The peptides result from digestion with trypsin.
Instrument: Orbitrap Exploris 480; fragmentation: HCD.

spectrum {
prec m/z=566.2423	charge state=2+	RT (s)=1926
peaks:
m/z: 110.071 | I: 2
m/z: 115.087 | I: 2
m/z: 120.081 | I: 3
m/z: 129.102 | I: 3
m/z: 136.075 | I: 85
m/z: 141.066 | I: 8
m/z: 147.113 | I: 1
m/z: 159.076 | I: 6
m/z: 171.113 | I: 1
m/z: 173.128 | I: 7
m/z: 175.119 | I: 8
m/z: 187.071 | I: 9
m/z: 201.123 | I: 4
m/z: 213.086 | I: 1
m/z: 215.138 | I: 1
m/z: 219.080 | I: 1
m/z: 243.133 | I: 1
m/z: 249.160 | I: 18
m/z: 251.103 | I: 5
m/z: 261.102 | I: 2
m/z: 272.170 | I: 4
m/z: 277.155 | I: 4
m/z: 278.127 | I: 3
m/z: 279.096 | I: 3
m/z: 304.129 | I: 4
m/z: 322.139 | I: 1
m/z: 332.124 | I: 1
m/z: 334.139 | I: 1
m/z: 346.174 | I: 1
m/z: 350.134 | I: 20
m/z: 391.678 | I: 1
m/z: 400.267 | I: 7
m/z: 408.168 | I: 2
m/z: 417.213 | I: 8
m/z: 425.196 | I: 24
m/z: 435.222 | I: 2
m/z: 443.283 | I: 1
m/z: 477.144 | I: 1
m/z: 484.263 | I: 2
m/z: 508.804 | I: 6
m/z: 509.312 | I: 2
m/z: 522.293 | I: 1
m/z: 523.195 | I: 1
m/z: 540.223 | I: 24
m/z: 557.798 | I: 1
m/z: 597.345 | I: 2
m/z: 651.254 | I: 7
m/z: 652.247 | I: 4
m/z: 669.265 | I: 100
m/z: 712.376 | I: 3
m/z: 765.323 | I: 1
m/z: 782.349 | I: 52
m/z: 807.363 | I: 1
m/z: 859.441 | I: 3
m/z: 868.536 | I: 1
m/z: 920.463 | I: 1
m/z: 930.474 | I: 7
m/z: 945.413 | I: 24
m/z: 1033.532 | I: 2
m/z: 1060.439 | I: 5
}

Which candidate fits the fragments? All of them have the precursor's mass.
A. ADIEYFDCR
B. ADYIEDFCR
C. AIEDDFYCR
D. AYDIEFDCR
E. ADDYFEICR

Candidate B: ADYIEDFCR. Number of matched b and y ions: 6 for A, 11 for B, 3 for C, 8 for D and 5 for E.

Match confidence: secure, 99%
Annotation: 175.119 y(1); 278.127 y(2); 425.196 y(3); 540.223 y(4); 669.265 y(5); 782.349 y(6); 391.678 y(6)^2; 945.413 y(7); 1060.439 y(8); 187.071 b(2); 350.134 b(3); 261.102 y(2)-17; 408.168 y(3)-17; 523.195 y(4)-17; 651.254 y(5)-18; 765.323 y(6)-17; 332.124 b(3)-18; 159.076 a(2); 322.139 a(3); 215.138 int. IE-28; 243.133 int. IE; 249.160 int. YI-28; 251.103 int. DY-28; 277.155 int. YI; 279.096 int. DY; 120.081 Imm-F; 136.075 Imm-Y